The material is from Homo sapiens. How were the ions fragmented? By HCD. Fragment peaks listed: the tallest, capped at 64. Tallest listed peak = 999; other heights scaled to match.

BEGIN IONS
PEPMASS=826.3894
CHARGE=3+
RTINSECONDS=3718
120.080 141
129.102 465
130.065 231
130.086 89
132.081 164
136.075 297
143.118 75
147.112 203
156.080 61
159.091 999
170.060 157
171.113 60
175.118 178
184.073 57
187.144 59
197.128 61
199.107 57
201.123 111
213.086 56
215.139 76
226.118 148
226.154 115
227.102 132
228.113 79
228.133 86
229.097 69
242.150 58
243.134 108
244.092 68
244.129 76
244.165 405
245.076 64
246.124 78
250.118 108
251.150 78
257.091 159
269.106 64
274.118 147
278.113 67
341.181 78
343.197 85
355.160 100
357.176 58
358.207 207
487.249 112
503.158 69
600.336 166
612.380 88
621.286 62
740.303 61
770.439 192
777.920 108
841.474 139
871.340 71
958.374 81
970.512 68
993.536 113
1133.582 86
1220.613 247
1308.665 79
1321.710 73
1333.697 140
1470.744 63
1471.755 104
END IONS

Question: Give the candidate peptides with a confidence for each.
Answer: WSMDENLMHISYEAGILENPK - 99%

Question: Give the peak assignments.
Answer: y1-H2O (129.10); y1-NH3 (130.09); immonium Y (136.08); internal GI-CO (143.12); y1 (147.11); immonium W (159.09); internal GI (171.11); internal IS (201.12); internal LE-CO (215.14); y2-H2O (226.15); internal NL (228.13); internal AGI (242.15); internal LE (243.13); internal EN (244.09); y4++ (244.13); y2 (244.17); internal DE (245.08); a2 (246.12); internal HI (251.15); internal MH (269.11); b2 (274.12); y3-NH3 (341.18); internal ENL (357.18); y3 (358.21); y4 (487.25); y5 (600.34); y7 (770.44); y8 (841.47); y9 (970.51); y10 (1133.58); y11 (1220.61); y12 (1333.70); y13 (1470.74); y13 isotope (1471.76)

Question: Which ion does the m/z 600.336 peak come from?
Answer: Assignment for m/z 600.336: y5, i.e. the last 5 residues (LENPK), charge 1+.

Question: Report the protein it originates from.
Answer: Argininosuccinate synthase (ASS1, P00966), residues 179 to 199.

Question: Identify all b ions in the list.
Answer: b2.